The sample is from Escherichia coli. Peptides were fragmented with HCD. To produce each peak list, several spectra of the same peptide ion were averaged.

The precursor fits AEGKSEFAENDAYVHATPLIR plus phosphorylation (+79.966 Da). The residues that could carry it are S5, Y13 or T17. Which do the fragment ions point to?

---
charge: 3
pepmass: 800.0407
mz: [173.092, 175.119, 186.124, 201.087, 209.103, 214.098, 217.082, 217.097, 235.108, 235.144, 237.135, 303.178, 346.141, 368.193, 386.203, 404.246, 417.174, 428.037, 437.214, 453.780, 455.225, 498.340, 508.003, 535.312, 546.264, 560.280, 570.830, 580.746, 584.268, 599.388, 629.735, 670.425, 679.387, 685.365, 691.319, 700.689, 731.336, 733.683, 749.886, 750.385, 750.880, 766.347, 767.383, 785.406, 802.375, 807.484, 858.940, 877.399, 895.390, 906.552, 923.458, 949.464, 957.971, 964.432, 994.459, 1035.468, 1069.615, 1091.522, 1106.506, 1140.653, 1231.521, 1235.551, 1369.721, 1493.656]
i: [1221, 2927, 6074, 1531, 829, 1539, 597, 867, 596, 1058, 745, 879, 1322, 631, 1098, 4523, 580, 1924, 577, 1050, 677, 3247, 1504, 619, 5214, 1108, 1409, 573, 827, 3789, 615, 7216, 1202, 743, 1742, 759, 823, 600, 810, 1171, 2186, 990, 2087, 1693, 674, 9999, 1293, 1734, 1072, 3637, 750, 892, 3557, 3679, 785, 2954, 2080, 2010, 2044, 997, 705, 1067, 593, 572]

y(10) 2+ at 570.830, y(14) 2+ at 785.406 and y(9) at 1069.615 can be matched with the modification on S5, but not with it on Y13. The ion evidence from y(7) 2+ at 404.246, y(6) at 670.425 and y(7) at 807.484 matches a modified S5 and not a modification on T17. The answer is S5, corresponding to AEGKS[+79.9663]EFAENDAYVHATPLIR.

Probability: 99%
Peak identities: 173.09 a(2) | 175.12 y(1) | 186.12 internal GK | 201.09 b(2) | 209.10 internal HA | 235.11 internal AY | 237.14 internal VH | 368.19 b(4)-H2O | 386.20 b(4) | 404.25 y(7) 2+ | 453.78 y(8) 2+ | 455.23 b(5)-H3PO4 | 498.34 y(4) | 535.31 y(9) 2+ | 570.83 y(10) 2+ | 580.75 b(11)-H3PO4 2+ | 584.27 b(6)-H3PO4 | 599.39 y(5) | 629.74 b(11) 2+ | 670.43 y(6) | 685.37 y(12) 2+ | 731.34 b(7)-H3PO4 | 749.89 y(13) 2+ | 750.39 y(13) 2+ iso1 | 767.38 prec-H3PO4 3+ | 785.41 y(14) 2+ | 802.38 b(8)-H3PO4 | 807.48 y(7) | 858.94 y(15) 2+ | 906.55 y(8) | 923.46 y(16) 2+ | 957.97 y(17)-H3PO4 2+ | 1069.62 y(9) | 1140.65 y(10) | 1231.52 b(12)-H3PO4 | 1369.72 y(12) | 1493.66 b(14)-H3PO4